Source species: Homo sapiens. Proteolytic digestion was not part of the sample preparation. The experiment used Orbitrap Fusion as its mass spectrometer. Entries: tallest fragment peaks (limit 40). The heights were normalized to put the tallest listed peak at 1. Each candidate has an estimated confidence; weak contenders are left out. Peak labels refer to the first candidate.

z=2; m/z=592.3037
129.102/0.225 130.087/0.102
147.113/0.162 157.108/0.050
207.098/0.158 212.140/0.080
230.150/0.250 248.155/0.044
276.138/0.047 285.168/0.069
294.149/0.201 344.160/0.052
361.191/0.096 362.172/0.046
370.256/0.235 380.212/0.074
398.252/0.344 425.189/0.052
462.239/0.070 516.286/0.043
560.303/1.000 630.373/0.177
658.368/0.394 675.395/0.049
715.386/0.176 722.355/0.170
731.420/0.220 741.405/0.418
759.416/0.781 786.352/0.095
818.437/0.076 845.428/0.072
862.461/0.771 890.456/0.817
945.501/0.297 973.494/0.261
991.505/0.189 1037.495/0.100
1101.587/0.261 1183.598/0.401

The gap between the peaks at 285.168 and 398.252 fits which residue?
That is a gap of 113.084, so it matches leucine or isoleucine (L/I) (residue mass 113.084).

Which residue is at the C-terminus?
Residue: lysine (K).

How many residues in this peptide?
9 residues.

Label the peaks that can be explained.
147.113: y1, 294.149: y2, 425.189: y3, 786.352: y6, 285.168: b2, 398.252: b3, 248.155: b4++, 658.368: b5, 759.416: b6, 380.212: b6++, 890.456: b7, 1037.495: b8, 129.102: y1-H2O, 130.087: y1-NH3, 230.150: y2-CH4SO, 276.138: y2-H2O, 361.191: y3-CH4SO, 462.239: y4-CH4SO, 722.355: y6-CH4SO, 741.405: b6-H2O, 973.494: b8-CH4SO, 370.256: a3, 630.373: a5, 731.420: a6, 862.461: a7, 560.303: precursor-CH4SO++, 1183.598: precursor, 344.160: internal PYT-H2O, 362.172: internal PYT

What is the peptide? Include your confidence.
RQIPYTMM[+15.9949]K, 99%

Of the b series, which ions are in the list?
b2, b3, b4, b5, b6, b7 and b8.

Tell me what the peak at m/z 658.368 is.
The identity of the m/z 658.368 peak is b5: the first 5 residues (RQIPY), charge 1+.

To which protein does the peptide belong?
Solute carrier family 25 member 3 (SLC25A3, Q00325), residues 226 to 234.